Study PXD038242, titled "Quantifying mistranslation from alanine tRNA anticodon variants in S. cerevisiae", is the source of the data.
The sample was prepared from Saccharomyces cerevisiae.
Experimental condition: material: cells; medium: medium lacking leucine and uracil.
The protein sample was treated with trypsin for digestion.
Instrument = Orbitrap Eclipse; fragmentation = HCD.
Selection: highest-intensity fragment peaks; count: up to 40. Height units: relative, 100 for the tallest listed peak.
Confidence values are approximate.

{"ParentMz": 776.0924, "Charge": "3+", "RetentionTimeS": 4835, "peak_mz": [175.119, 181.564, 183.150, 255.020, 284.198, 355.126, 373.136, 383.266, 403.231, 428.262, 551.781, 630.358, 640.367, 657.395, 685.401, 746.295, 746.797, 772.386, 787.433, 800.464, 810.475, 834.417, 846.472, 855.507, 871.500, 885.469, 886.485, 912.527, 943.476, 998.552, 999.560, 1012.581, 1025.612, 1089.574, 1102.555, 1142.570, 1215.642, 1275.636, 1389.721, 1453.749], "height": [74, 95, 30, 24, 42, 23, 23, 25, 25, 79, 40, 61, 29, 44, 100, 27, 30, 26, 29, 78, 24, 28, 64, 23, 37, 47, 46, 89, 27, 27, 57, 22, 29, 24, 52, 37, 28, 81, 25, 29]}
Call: K(ac)TYRPLDADIIIIEEIPER
Assignment confidence: probable
Elemental formula: C105H172N26O33
Precursor error: -1.1 ppm
Order not fixed by the main ion series: K1-D9, E14-E18
Fragment ions:
175.12,y1
1102.56,b9
885.47,y7
551.78,b9(2+)
1215.64,b10
998.55,y8
772.39,y6